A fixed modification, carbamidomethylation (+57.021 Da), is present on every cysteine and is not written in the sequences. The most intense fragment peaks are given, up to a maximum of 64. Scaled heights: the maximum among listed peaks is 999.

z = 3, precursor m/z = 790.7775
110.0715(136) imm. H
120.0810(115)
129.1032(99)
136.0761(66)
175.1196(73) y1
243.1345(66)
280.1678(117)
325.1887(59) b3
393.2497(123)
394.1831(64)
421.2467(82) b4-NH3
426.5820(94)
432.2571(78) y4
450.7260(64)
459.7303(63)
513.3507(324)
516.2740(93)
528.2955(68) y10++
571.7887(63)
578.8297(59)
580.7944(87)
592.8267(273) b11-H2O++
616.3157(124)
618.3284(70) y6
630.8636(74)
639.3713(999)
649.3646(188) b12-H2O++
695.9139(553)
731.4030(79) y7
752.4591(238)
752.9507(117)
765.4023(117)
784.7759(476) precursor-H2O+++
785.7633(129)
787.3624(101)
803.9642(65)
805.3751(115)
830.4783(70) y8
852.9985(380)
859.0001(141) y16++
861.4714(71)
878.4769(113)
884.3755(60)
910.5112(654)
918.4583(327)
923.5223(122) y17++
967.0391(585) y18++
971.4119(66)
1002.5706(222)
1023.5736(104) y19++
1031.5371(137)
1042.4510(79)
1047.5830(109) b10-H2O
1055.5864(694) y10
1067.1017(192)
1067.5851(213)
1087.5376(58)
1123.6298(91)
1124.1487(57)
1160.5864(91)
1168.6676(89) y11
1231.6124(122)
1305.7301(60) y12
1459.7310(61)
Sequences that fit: {"QPVLSEGLQLHLPQVLADAVSR": 0.99}
Elemental formula: C105H176N30O32 | Error: +1.7 ppm | Share of listed intensity explained: 33% | Bonds covered: 12 of 21 | Protein: Double-stranded RNA-specific editase 1 (Adarb1, Q91ZS8) | Location: 308-329 | Order taken from the database: Q1-V3, G7-L10, P13-Q14, A17-D18, A19-S21

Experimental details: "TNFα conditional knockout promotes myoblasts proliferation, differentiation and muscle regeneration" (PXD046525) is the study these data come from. Organism(s): Mus musculus. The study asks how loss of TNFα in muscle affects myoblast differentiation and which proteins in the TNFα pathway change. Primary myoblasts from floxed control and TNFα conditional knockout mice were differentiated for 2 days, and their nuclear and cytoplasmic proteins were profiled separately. Conditions of this sample: material: primary myoblasts; genotype: floxed control (Tnf flox); time: 2 days differentiation; extract: nuclear protein fraction. Digestion enzyme: trypsin. Mass spectrometer Orbitrap Exploris 480, fragmentation HCD.